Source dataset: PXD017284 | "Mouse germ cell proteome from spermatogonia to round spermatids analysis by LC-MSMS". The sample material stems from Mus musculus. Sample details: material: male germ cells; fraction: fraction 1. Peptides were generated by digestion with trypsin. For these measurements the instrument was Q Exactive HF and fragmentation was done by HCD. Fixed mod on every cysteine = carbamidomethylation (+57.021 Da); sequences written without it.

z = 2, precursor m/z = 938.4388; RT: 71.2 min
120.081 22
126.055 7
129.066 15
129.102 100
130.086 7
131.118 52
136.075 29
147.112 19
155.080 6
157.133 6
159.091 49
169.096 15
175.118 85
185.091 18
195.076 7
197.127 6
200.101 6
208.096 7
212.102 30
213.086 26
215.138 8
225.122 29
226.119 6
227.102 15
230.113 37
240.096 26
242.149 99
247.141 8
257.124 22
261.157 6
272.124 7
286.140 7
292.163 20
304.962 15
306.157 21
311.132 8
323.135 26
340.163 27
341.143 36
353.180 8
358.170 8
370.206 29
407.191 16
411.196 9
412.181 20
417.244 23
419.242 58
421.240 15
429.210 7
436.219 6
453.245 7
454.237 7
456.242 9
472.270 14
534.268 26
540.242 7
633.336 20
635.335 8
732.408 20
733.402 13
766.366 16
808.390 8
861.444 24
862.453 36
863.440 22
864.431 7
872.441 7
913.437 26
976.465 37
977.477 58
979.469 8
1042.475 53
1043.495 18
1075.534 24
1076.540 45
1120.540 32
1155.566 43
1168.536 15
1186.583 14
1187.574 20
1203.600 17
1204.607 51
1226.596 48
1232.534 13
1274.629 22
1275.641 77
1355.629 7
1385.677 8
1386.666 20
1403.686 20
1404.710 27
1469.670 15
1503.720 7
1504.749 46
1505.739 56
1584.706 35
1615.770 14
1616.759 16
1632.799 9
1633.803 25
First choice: YKDNEAIEFSFDLER
Match confidence: secure, 99%
Close rivals: -
Modifications: none
Monoisotopic mass: 1874.8687 Da
Mass error: -3.0 ppm
Share of listed intensity explained: 19%
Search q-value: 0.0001
Source protein: Serine/threonine-protein kinase WNK1 (Wnk1, P83741)
Species: Mus musculus
Measured neutral mass: 1874.863 Da
Assignments:
m/z 175.118: y1
m/z 1042.475: y8
m/z 1226.596: y10
m/z 1155.566: y9
m/z 1584.706: y13
m/z 136.075: immonium Y
m/z 913.437: y7
m/z 417.244: y3
m/z 120.081: immonium F
m/z 292.163: b2
m/z 407.191: b3
m/z 766.366: y6
m/z 1469.670: y12
m/z 1355.629: y11
Likely co-fragmented peptide: LQQTQAQVDEVVDIMR, charge 2, m/z 936.98; its peaks: b2 242.149, y2 306.157, b3 370.206, y3 419.242, y4 534.268, y5 633.336, y7 861.444, y8 976.465, y9 1075.534, y10 1203.600, y11 1274.629